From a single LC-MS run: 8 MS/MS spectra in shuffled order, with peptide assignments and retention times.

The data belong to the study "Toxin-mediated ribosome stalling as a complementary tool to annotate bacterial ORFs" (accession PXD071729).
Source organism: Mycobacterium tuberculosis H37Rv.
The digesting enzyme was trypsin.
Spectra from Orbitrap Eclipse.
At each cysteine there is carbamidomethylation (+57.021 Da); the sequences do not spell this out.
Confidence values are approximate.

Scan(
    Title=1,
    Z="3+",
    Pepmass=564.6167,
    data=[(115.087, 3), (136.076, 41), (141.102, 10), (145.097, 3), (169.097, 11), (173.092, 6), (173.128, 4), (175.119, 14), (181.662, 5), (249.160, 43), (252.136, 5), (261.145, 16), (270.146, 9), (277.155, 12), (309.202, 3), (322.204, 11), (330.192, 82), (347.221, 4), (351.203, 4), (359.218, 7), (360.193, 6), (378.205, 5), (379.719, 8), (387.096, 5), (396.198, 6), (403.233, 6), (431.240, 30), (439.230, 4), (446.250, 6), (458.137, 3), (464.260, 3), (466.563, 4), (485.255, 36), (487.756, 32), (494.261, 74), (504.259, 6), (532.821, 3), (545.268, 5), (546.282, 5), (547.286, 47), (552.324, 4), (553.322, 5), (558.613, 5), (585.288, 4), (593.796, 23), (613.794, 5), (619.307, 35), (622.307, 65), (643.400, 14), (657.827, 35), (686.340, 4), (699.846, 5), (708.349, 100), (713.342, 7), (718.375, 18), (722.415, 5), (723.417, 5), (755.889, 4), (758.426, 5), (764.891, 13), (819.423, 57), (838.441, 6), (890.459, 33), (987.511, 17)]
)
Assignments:
immonium Y	136.076
int(TA-CO)	145.097
int(TA)	173.092
y1	175.119
a2	249.160
b2	277.155
y6(2+)	322.204
b3-H2O	360.193
b3	378.205
y7(2+)	379.719
y9(2+)	487.756
y10(2+)	545.268
prec-H2O(3+)	558.613
y11-NH3(2+)	585.288
y11(2+)	593.796
y12-NH3(2+)	613.794
y12(2+)	622.307
y6	643.400
y13(2+)	657.827
y14(2+)	708.349
y15-H2O(2+)	755.889
y7	758.426
y15(2+)	764.891
Putative peptide: YLTAGPDTDDAAAVRR (0.99)
Further peaks fit a co-eluting peptide: AAPATVSELDR [z=2] - y3 403.233, y5 619.307, y6 718.375, y7 819.423, y8 890.459, y9 987.511
tR = 49.2 min

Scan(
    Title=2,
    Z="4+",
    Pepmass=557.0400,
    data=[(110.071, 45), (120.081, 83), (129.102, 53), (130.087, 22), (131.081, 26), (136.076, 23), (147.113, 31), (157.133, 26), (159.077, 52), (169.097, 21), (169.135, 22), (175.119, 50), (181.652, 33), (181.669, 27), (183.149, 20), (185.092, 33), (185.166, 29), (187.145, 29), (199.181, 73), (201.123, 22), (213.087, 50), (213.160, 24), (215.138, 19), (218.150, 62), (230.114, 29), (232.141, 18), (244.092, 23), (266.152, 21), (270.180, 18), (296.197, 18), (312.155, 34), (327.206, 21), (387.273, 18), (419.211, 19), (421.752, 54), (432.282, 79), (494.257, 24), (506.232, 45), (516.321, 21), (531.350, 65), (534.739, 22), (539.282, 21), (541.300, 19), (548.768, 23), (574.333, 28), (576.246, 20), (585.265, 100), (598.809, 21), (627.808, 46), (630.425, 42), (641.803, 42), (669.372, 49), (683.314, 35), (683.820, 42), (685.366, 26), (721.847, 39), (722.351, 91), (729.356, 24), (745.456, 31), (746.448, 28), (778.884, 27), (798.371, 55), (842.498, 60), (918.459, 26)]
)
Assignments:
immonium H	110.071
immonium F	120.081
y1-H2O	129.102
y1-NH3	130.087
a2	131.081
y1	147.113
b2	159.077
int(PD-CO)	185.092
int(IT-CO)	187.145
y2-NH3	201.123
int(PD)	213.087
int(IT)	215.138
y2	218.150
b3	230.114
int(PDV)	312.155
y8(2+)	421.752
y4	432.282
y5	531.350
b11(2+)	585.265
y6	630.425
b12(2+)	641.803
b15(2+)	798.371
y8	842.498
Putative peptide: TGAFFAHQHDGITPDVVTLAK (0.99)
tR = 105.4 min

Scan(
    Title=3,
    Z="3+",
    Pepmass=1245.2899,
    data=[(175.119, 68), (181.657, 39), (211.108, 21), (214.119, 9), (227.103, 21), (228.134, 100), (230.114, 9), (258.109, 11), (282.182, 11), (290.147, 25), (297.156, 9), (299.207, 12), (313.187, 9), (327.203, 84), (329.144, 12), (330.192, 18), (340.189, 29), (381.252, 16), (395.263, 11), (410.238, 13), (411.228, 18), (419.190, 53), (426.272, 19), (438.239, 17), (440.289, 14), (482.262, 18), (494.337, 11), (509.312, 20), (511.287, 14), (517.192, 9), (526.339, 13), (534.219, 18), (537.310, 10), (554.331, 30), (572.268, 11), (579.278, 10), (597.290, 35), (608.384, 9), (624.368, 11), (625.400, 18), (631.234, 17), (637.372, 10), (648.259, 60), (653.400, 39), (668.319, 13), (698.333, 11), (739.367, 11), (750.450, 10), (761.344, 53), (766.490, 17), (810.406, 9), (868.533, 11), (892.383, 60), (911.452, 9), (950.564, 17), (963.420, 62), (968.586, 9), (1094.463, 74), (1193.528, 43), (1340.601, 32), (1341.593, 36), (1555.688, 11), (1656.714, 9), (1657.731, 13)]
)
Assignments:
y1	175.119
b2-NH3	211.108
int(GGV)	214.119
int(PE)	227.103
b2	228.134
int(QT)	230.114
int(AAD)	258.109
y2	290.147
a3	299.207
b3	327.203
int(AADA)	329.144
int(PEL)	340.189
int(PELA)	411.228
y3	419.190
b4	440.289
int(PELAA)	482.262
y4-NH3	517.192
a6	526.339
y4	534.219
b6-NH3	537.310
b6	554.331
int(PELAAD)	597.290
y5-NH3	631.234
y5	648.259
b7	653.400
y6	761.344
b8	766.490
y7	892.383
b10-H2O	950.564
y8	963.420
b10	968.586
y9	1094.463
y10	1193.528
y11	1340.601
y11+i	1341.593
y13	1555.688
Putative peptide: VQVLGGVLTTPELAADAAATAQTSQFVMAMINDEDR (0.99)
tR = 128.4 min

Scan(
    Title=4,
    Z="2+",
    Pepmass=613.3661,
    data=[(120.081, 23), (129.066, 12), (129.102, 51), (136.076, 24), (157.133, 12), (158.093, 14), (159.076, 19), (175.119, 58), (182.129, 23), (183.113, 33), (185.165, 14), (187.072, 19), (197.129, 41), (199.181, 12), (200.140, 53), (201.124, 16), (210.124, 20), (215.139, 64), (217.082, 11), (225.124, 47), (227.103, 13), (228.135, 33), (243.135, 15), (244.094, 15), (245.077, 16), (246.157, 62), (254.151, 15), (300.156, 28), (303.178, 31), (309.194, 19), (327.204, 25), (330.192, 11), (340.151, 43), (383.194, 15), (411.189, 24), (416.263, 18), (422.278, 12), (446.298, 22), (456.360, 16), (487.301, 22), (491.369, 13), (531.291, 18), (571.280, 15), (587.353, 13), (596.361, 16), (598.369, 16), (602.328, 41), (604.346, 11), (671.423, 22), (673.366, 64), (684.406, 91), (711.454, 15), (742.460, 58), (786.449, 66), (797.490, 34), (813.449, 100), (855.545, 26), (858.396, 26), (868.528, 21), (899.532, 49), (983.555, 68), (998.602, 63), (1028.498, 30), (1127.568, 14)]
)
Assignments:
y1-NH3	158.093
y1	175.119
a2	200.140
b2-H2O	210.124
b2	228.135
y2	246.157
b3-H2O	309.194
b3	327.204
b4-H2O	422.278
y5	531.291
y6	602.328
y7	673.366
y8	786.449
y9	899.532
y10	998.602
Putative peptide: QVVILAAGLDAR (0.99)
Further peaks fit a co-eluting peptide: ELGLPEEIVAR [z=2] - b2 243.135, b3 300.156, y5 587.353, y7 813.449, y9 983.555
tR = 91.3 min

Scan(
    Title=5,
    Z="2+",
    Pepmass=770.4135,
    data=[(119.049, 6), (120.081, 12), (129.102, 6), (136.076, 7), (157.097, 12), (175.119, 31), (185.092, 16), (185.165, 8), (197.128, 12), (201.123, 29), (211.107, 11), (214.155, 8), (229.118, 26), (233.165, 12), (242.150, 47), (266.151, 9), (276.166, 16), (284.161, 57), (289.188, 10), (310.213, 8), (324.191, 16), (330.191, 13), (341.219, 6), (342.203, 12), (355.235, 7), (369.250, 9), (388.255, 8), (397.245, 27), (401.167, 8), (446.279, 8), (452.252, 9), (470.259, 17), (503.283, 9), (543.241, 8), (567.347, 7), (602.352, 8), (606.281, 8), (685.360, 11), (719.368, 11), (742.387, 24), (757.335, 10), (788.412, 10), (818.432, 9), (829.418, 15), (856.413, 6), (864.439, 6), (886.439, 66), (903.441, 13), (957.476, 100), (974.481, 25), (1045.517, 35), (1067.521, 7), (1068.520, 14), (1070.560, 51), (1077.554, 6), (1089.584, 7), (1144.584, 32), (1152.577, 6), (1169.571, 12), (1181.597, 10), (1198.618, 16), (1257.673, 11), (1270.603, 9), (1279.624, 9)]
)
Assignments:
y1	175.119
a2	201.123
b2-H2O	211.107
int(LQ-CO)	214.155
b2	229.118
int(LQ)	242.150
b3-H2O	324.191
int(VLQ)	341.219
b3	342.203
int(LQI)	355.235
b4-H2O	452.252
b4	470.259
y6	685.360
y7	742.387
y8	829.418
y9	886.439
y10	957.476
y11	1070.560
y12-NH3	1181.597
y12	1198.618
Putative peptide: EVLQIAGSGPNALDR (0.99)
Further peaks fit a co-eluting peptide: SPVIVAADADVDVAAK [z=2] - b2 185.092, b3 284.161, y3 289.188, y4 388.255, b4 397.245, y5 503.283, b6 567.347, y6 602.352, y8 788.412, y9 903.441, y10 974.481, y11 1045.517, y12 1144.584, y13 1257.673
tR = 77.2 min

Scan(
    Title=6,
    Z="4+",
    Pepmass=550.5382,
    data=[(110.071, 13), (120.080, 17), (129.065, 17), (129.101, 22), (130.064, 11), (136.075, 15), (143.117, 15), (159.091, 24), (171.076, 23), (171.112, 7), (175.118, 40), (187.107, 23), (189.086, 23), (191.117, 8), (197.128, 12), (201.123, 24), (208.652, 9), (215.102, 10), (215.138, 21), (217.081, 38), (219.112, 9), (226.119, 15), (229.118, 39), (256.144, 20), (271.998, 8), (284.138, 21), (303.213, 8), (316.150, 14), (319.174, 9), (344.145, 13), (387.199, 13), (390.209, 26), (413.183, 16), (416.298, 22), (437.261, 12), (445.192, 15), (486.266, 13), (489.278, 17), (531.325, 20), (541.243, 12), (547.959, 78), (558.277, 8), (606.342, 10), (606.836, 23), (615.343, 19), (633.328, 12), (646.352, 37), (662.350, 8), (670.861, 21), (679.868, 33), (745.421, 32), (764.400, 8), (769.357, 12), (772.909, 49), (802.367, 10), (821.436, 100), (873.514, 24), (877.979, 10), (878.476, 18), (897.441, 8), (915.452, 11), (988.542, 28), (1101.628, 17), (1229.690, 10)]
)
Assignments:
immonium W	159.091
y1	175.118
int(DV-CO)	187.107
a2	189.086
int(VE-CO)	201.123
y3(2+)	208.652
int(DV)	215.102
b2	217.081
int(VE)	229.118
int(PW-CO)	256.144
int(PW)	284.138
y2	303.213
b3	316.150
int(DVE)	344.145
int(PWE)	413.183
y3	416.298
y7(2+)	437.261
b4	445.192
y8-NH3(2+)	486.266
y4	531.325
int(PWEQ)	541.243
y13(3+)	547.959
b5	558.277
y10-H2O(2+)	606.342
y10-NH3(2+)	606.836
y10(2+)	615.343
y5	646.352
y11-H2O(2+)	670.861
y11(2+)	679.868
y6	745.421
y12-NH3(2+)	764.400
int(PWEQLD)	769.357
y12(2+)	772.909
y13(2+)	821.436
y7	873.514
y14(2+)	877.979
y14(2+)+i	878.476
y8	988.542
y9	1101.628
y10	1229.690
Putative peptide: TDVELPWEQLDKVDDLKR (0.99)
tR = 106.5 min

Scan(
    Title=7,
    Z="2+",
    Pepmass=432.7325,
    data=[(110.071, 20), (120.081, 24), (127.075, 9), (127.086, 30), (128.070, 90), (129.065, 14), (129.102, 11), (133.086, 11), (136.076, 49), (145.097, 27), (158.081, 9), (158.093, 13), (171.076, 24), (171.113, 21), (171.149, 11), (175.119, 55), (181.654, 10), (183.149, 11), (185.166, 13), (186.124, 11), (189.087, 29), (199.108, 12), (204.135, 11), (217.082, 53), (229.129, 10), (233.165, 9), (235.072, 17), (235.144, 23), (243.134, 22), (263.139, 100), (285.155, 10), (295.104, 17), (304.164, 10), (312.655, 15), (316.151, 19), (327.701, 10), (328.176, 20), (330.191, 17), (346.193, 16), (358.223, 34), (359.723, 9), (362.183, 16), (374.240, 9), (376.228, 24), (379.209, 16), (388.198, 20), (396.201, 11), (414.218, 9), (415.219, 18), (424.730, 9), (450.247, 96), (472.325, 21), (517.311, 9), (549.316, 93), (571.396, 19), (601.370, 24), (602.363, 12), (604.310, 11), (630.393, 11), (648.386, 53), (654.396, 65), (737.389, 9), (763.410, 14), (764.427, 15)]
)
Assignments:
immonium F	120.081
y1-NH3	158.093
y1	175.119
a2	189.087
b2	217.082
b3	316.151
y3-NH3	362.183
y3	379.209
b4	415.219
y4	450.247
y5	549.316
y6	648.386
y7	763.410
Putative peptide: TDVVAFGR (0.99)
tR = 54.1 min

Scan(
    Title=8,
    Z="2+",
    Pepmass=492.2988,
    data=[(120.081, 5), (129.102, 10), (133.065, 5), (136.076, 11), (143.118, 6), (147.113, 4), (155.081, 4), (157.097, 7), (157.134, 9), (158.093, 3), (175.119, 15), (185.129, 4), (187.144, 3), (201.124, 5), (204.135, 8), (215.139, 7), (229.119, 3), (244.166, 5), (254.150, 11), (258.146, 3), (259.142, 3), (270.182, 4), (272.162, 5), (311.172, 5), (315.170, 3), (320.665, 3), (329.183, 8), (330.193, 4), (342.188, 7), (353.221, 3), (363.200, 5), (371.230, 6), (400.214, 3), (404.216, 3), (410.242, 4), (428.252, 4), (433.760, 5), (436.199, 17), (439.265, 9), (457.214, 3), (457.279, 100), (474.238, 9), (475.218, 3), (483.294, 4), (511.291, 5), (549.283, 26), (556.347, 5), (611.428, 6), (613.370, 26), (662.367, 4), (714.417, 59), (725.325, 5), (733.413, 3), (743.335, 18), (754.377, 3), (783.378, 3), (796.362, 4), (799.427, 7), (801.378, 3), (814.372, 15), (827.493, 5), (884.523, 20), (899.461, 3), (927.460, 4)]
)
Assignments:
a2	129.102
y1	147.113
int(PG)	155.081
b2	157.097
int(IT-CO)	187.144
y2	204.135
int(IT)	215.139
int(GVP)	254.150
int(TGV)	258.146
b3	270.182
int(GIT)	272.162
int(GVPG)	311.172
int(GITG)	329.183
b4-H2O	353.221
b4	371.230
b5-H2O	410.242
b5	428.252
y10-H2O(2+)	433.760
y5	457.279
prec-H2O(2+)	483.294
y6	556.347
y7	613.370
y8	714.417
y10	884.523
Putative peptide: VGITGVPGVGK (0.99)
tR = 63.5 min